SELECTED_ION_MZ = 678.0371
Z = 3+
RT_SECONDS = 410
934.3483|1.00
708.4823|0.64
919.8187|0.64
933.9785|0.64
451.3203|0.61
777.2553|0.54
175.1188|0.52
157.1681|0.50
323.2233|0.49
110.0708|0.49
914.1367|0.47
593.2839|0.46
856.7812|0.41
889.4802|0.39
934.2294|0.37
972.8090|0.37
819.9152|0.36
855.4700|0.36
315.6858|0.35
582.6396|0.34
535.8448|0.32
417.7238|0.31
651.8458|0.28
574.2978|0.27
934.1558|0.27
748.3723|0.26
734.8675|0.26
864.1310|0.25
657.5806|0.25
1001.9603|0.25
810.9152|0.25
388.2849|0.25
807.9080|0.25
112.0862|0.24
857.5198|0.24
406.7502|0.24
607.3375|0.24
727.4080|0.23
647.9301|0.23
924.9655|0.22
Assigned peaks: 175.1188 [y1] | 315.6858 [y5++] | 807.9080 [y13++] | 855.4700 [y7-NH3] | 734.8675 [y12-NH3++] | 112.0862 [imm(R-NH3)]
First choice: (tmtpro)-LEEQQLDIEGELRR
Chance of being right: 60%
Alternatives: another sequence or form (confidence 40%)
Precursor neutral mass: 2031.089 Da

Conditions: Sample source (organism): Homo sapiens. Conditions of this sample: run type: fraction series; material: spinal cord tissue; extract: high-pH reversed-phase peptide fraction; fraction: 43. Proteins were subjected to digestion with trypsin. The peptide ions were fragmented by HCD; the mass spectrometer was Orbitrap Astral.